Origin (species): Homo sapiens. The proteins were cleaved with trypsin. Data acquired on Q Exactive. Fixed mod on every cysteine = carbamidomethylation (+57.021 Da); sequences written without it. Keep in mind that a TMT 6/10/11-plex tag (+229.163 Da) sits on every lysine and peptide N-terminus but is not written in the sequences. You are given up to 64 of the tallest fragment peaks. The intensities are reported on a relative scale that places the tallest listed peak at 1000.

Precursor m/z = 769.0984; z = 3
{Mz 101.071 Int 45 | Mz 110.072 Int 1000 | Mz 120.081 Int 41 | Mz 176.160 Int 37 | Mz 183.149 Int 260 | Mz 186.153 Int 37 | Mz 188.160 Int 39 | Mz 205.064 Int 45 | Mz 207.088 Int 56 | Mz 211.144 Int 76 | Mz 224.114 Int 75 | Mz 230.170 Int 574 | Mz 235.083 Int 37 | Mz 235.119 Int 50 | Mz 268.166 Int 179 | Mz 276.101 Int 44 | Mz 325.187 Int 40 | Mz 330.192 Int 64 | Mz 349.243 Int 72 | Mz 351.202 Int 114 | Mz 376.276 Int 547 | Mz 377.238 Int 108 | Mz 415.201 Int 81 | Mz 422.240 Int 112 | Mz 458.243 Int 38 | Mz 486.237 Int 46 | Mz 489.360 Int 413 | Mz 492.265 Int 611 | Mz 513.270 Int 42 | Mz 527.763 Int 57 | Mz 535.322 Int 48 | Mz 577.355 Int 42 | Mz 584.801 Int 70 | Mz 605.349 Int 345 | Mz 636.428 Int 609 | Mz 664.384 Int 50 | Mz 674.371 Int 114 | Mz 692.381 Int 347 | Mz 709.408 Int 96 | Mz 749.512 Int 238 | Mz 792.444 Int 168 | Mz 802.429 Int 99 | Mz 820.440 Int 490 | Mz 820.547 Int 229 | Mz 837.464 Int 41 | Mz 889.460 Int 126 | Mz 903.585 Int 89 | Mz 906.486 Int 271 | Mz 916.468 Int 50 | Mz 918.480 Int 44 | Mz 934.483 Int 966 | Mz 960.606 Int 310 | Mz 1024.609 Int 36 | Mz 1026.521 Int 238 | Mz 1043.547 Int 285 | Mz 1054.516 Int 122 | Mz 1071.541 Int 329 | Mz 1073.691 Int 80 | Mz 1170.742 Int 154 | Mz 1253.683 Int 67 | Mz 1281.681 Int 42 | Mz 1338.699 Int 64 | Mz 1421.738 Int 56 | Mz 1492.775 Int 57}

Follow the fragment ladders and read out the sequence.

Precursor m/z 769.0984, charge 3+, neutral mass 2304.273 Da.

y ions: C-terminus first, starting mass water plus a proton (19.018):
y1 376.276: +357.258 = K(+229.16)
y2 489.360: +113.084 = L/I
y3 636.428: +147.068 = F
y4 749.512: +113.084 = L/I
y5 820.547: +71.035 = A
y7 1024.609: +204.062 = a gap that may be G + M(+15.99) (this step gives no order)
How far from the last y ion to MH+? 1280.67 = a gap, left open

The b series is read from the N-terminus and starts from a proton (1.007):
b1 377.238: +376.231 = F with the terminal +229.16
b2 492.265: +115.027 = D
b3 605.349: +113.084 = L/I
b4 692.381: +87.032 = S
b5 820.440: +128.059 = Q
b6 934.483: +114.043 = N
b7 1071.541: +137.058 = H
b9 1281.681: +210.140 = a gap that may be L/I + P (this step gives no order)
b10 1338.699: +57.018 = G

Between the cleavages of b 1338.699 and y 820.547, by the precursor mass: 147.04 = M(+15.99)

Reading, N- to C-terminus: FDLSQNH<210.140>GM[+15.9949]ALFLK (unresolved stretches are given as masses). Read L as L or I.

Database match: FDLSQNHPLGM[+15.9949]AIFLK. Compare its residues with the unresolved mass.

Gap 210.140 -> PL (210.137)
Calculated mass 2304.271 Da; observed 2304.273 Da.

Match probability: 99%
Peak identities: 101.071 -> immonium Q; 110.072 -> immonium H; 120.081 -> immonium F; 183.149 -> int PL-CO; 205.064 -> int GM[+15.9949]; 211.144 -> int PL; 230.170 -> intact tag; 235.119 -> int HP; 268.166 -> int PLG; 276.101 -> int GM[+15.9949]A; 349.243 -> a1; 376.276 -> y1; 377.238 -> b1; 415.201 -> int PLGM[+15.9949]; 486.237 -> int PLGM[+15.9949]A; 489.360 -> y2; 492.265 -> b2; 527.763 -> b7-NH3²⁺; 577.355 -> a3; 584.801 -> b8²⁺; 605.349 -> b3; 636.428 -> y3; 664.384 -> a4; 674.371 -> b4-H2O; 692.381 -> b4; 749.512 -> y4; 792.444 -> a5; 802.429 -> b5-H2O; 820.440 -> b5; 820.547 -> y5; 903.585 -> y6-CH4SO; 906.486 -> a6; 916.468 -> b6-H2O; 934.483 -> b6; 960.606 -> y7-CH4SO; 1024.609 -> y7; 1043.547 -> a7; 1054.516 -> b7-NH3; 1071.541 -> b7; 1073.691 -> y8-CH4SO; 1170.742 -> y9-CH4SO; 1253.683 -> a9; 1281.681 -> b9; 1338.699 -> b10; 1421.738 -> b11-CH4SO; 1492.775 -> b12-CH4SO